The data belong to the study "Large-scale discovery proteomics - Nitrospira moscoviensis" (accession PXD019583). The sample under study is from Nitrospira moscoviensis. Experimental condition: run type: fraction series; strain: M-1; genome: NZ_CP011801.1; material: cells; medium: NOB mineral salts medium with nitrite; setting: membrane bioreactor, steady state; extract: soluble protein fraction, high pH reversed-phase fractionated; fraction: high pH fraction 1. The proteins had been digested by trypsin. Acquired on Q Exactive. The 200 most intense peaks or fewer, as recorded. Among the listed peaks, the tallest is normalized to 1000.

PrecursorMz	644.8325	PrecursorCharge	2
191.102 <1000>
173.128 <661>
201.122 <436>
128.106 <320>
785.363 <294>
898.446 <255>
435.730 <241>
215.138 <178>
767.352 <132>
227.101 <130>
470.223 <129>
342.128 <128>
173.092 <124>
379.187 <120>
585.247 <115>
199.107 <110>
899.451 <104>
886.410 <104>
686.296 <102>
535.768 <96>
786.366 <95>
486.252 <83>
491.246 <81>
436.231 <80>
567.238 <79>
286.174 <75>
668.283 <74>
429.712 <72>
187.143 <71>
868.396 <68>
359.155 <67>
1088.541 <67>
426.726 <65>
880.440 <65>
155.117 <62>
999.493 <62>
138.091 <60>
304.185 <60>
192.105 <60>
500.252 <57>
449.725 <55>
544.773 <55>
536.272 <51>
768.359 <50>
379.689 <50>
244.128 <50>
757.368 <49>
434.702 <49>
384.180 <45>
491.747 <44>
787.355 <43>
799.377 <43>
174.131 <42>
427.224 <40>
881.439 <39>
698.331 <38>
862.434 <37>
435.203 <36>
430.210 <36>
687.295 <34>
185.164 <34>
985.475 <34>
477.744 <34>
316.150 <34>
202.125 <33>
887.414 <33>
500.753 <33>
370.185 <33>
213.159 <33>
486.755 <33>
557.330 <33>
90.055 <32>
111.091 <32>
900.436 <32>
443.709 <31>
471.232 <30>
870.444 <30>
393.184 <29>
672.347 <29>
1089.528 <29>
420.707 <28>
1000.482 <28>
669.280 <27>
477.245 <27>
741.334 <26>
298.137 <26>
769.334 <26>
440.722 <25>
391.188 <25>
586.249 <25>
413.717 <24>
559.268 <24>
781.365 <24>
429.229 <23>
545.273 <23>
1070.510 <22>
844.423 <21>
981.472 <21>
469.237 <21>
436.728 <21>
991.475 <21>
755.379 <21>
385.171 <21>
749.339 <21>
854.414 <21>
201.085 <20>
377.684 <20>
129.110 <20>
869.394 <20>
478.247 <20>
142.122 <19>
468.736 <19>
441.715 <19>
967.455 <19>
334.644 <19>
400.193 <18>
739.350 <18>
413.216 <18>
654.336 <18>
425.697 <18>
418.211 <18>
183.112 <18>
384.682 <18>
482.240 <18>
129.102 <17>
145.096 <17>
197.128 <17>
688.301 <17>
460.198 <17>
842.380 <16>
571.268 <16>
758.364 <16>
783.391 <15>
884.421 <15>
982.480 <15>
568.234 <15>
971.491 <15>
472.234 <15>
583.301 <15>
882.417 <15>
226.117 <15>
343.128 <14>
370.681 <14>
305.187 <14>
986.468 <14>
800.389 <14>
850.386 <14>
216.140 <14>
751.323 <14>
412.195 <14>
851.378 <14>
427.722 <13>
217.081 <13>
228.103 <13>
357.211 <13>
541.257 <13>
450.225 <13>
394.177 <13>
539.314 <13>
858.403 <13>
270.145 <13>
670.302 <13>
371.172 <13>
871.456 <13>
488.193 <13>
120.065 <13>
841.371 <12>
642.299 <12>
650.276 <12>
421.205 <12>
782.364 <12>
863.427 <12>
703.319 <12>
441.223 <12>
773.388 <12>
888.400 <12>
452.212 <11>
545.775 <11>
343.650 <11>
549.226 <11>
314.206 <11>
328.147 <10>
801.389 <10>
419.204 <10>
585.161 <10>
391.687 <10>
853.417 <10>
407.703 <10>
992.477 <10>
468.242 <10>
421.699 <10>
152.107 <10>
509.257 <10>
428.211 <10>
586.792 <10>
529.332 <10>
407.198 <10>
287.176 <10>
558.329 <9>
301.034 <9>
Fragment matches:
90.055 y1
191.102 y2
304.185 y3
1088.541 y10
544.773 y10 2+
201.122 b2
785.363 b7
393.184 b7 2+
886.410 b8
443.709 b8 2+
985.475 b9
173.092 y2-H2O
286.174 y3-H2O
535.768 y10-H2O 2+
183.112 b2-H2O
767.352 b7-H2O
384.180 b7-H2O 2+
868.396 b8-H2O
434.702 b8-H2O 2+
173.128 a2
757.368 a7
185.164 VL-CO internal
187.143 LT-CO internal
197.128 LT-H2O internal
199.107 TP internal
213.159 VL internal
215.138 LT internal
217.081 DT internal
227.101 PE internal
244.128 DK internal
298.137 DTV-H2O internal
314.206 TVL internal
316.150 DTV internal
328.147 TPE internal
342.128 PED internal
359.155 DKD internal
429.229 DTVL internal
460.198 DKDT internal
470.223 PEDK internal
488.193 EDKD internal
585.247 PEDKD internal
686.296 PEDKDT internal
174.131 a2 13C
192.105 y2 13C
202.125 b2 13C
216.140 LT internal 13C
228.103 PE internal 13C
287.176 y3-H2O 13C
305.187 y3 13C
343.128 PED internal 13C
384.682 b7-H2O 2+ 13C
435.203 b8-H2O 2+ 13C
536.272 y10-H2O 2+ 13C
545.273 y10 2+ 13C
545.775 y10 2+ 13C2
586.249 PEDKD internal 13C
687.295 PEDKDT internal 13C
688.301 PEDKDT internal 13C2
768.359 b7-H2O 13C
786.366 b7 13C
869.394 b8-H2O 13C
887.414 b8 13C
ID: VTPEDKDTVLTA (0.99)
Chemical formula: C55H93N13O22
Mass error: -4.2 ppm
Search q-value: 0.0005
Source protein: Acetolactate synthase (ilvI, A0A0K2G8J7)
Protein's organism: Nitrospira moscoviensis
Neutral mass: 1287.650 Da